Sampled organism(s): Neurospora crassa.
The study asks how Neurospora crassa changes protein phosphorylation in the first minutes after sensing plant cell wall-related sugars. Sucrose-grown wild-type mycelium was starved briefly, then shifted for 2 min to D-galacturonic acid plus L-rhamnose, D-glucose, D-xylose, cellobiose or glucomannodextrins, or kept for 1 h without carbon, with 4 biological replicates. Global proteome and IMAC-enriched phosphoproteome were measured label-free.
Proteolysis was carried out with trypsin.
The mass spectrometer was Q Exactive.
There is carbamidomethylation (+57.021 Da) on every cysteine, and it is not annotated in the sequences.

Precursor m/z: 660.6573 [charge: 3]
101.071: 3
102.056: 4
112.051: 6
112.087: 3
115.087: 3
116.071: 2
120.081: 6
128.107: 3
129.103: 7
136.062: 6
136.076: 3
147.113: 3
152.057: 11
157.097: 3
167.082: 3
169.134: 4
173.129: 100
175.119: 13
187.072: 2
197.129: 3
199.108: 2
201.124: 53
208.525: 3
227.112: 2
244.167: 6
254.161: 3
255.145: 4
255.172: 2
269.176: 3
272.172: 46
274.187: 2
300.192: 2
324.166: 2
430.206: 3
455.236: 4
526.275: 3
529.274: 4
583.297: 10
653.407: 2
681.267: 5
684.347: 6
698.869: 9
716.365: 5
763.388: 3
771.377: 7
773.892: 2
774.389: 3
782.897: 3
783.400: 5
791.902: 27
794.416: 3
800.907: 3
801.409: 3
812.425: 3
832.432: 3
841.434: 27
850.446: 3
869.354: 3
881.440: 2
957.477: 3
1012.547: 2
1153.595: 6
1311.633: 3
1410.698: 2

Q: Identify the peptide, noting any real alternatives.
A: SLVGESRPVSVSTGANS[Phospho]PR
Chance of being right: 0.99
Competing matches: none close

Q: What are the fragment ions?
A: y1 (175.119); y2 (272.172); y6 (681.267); y8 (869.354); b2 (201.124); b3 (300.192); b10 (1012.547); y2-H2O (254.161); y2-NH3 (255.145); y4-H3PO4 (455.236); y5-H3PO4 (526.275); y6-H3PO4 (583.297); y7-H3PO4 (684.347); y8-H3PO4 (771.377); y10-H3PO4 (957.477); y12-H3PO4 (1153.595); y14-H3PO4(2+) (698.869); y15-H3PO4(2+) (763.388); y16-H3PO4(2+) (791.902); y17-H3PO4(2+) (841.434); a2 (173.129); int(VG-CO) (129.103); int(VG) (157.097); int(PV-CO) (169.134); int(GE) (187.072); int(PV) (197.129); int(GESR) (430.206); imm E (102.056); imm R-NH3 (112.087)

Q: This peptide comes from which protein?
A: Cytoplasmic dynein 1 intermediate chain 2 (ro-6, Q7S2K7), residues 61 to 79.

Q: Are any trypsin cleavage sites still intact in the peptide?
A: None.